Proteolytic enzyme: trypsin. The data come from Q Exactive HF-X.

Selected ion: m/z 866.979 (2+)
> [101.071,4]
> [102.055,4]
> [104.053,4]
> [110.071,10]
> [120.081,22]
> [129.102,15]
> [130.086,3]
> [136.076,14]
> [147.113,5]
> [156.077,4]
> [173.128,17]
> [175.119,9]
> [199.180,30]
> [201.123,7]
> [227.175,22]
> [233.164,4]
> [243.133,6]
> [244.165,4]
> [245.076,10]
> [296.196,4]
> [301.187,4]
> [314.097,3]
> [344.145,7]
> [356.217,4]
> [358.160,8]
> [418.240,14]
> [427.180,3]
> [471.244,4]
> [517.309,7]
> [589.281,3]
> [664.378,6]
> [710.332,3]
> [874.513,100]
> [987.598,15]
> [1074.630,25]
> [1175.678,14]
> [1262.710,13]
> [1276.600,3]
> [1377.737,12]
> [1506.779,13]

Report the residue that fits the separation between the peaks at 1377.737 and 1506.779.
Here the gap is 129.042, a match for glutamate (E) with its residue mass of 129.043.

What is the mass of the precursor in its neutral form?
Multiplying (m/z − 1.00728) by 2 gives a neutral mass of 1731.943 Da.

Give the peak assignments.
m/z 175.119: y1
m/z 418.240: y4
m/z 517.309: y5
m/z 664.378: y6
m/z 874.513: y8
m/z 987.598: y9
m/z 1074.630: y10
m/z 1175.678: y11
m/z 1262.710: y12
m/z 1377.737: y13
m/z 1506.779: y14
m/z 227.175: b2
m/z 356.217: b3
m/z 471.244: b4
m/z 199.180: a2
m/z 173.128: internal SL-CO
m/z 201.123: internal SL
m/z 243.133: internal LE
m/z 245.076: internal ED
m/z 358.160: internal LED
m/z 102.055: imm E
m/z 120.081: imm F

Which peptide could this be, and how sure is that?
ILEDSTSLPLFVGSVR
Confidence in the match: confident, 99%

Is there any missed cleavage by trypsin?
Zero.

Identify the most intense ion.
At m/z 874.513: y8, corresponding to the last 8 residues (PLFVGSVR), charge 1+.

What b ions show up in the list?
b2, b3 and b4.

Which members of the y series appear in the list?
y1, y4, y5, y6, y8, y9, y10, y11, y12, y13 and y14.